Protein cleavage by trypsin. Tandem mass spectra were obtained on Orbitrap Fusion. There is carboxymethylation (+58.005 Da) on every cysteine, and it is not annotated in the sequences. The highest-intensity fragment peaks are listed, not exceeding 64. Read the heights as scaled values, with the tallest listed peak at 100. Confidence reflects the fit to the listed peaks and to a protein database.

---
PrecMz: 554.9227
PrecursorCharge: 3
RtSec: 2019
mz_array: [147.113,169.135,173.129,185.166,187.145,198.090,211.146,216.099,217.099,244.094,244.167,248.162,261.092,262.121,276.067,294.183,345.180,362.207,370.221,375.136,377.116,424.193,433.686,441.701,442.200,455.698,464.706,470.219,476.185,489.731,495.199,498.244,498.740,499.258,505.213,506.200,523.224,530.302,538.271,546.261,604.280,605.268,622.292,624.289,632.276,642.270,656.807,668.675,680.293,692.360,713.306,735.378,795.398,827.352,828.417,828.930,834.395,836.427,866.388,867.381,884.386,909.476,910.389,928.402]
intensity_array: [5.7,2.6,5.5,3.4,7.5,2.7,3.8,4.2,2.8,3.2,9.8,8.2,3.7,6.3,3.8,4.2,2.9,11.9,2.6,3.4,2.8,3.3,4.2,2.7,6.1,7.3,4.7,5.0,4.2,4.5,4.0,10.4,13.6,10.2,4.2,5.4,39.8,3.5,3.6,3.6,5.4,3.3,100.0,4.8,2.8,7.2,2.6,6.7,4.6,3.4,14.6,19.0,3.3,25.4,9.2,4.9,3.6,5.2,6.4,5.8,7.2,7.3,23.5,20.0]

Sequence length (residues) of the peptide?
It contains 15 residues.

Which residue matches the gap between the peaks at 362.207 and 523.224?
The distance between the peaks is 161.017, which fits the residue mass of cysteine (C) with carboxymethylation, 161.015.

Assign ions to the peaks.
147.113 y_1, 198.090 internal NT-18, 216.099 internal NT, 244.094 internal GDA, 248.162 y_2, 261.092 internal VC, 262.121 b_2, 276.067 internal CN, 345.180 y_3-17, 362.207 y_3, 375.136 internal VCN, 377.116 internal CNT, 455.698 b_9-18(2+), 464.706 b_9(2+), 470.219 b_4, 476.185 internal VCNT, 505.213 y_4-18, 506.200 y_4-17, 523.224 y_4, 604.280 y_5-18, 605.268 y_5-17, 622.292 y_5, 642.270 b_6, 656.807 y_12-18(2+), 713.306 b_7, 735.378 y_6, 827.352 b_8, 836.427 y_7, 910.389 b_9-18, 928.402 b_9

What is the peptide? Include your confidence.
1. FNAHGDANTIVCNTK	almost certain, 99%